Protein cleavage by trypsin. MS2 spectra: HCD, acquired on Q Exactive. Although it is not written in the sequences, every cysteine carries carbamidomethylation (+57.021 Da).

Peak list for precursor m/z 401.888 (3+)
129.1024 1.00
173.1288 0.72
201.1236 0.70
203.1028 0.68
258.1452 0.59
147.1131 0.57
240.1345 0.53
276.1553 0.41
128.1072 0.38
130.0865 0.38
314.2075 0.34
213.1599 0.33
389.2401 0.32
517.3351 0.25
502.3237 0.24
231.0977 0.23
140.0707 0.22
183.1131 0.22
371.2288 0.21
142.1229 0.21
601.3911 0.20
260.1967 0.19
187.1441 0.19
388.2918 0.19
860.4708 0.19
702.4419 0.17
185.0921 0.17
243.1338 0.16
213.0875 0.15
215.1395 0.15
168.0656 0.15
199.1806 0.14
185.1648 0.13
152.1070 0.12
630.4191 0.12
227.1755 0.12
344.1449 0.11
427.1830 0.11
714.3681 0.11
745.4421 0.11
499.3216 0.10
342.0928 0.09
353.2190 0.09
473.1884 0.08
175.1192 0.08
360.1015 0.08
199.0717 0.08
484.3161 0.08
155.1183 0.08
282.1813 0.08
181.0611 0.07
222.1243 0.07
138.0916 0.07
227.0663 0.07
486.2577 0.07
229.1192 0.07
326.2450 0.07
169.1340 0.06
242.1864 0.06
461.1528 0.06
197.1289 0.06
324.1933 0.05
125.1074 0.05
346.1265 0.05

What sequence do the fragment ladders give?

Precursor: m/z 401.888; charge: 3+; neutral mass: 1202.642 Da.

y series read C-terminus first; origin at water plus a proton (19.018):
y1 147.1131: +128.0953 = K
y2 260.1967: +113.0836 = L/I
y3 388.2918: +128.0951 = K
y4 517.3351: +129.0433 = E
y5 630.4191: +113.0840 = L/I
y6 745.4421: +115.0230 = D
y7 860.4708: +115.0287 = D
Delta mass, final y ion to intact peptide (MH+): 343.18 = residues left unassigned

Reading, N- to C-terminus: [gap 343.18]DDLEKLK (unresolved stretches are given as masses). Mass does not tell L from I, so L stands for either.

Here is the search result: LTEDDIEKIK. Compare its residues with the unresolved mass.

- LTE: calculated 343.174, observed 343.18
The whole peptide comes to 1202.639 Da, against 1202.642 measured.

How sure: 99%
Annotated peaks: 147.1131 y1; 260.1967 y2; 388.2918 y3; 517.3351 y4; 630.4191 y5; 745.4421 y6; 860.4708 y7; 215.1395 b2; 129.1024 y1-H2O; 130.0865 y1-NH3; 242.1864 y2-H2O; 499.3216 y4-H2O; 486.2577 y8-H2O^2; 197.1289 b2-H2O; 187.1441 a2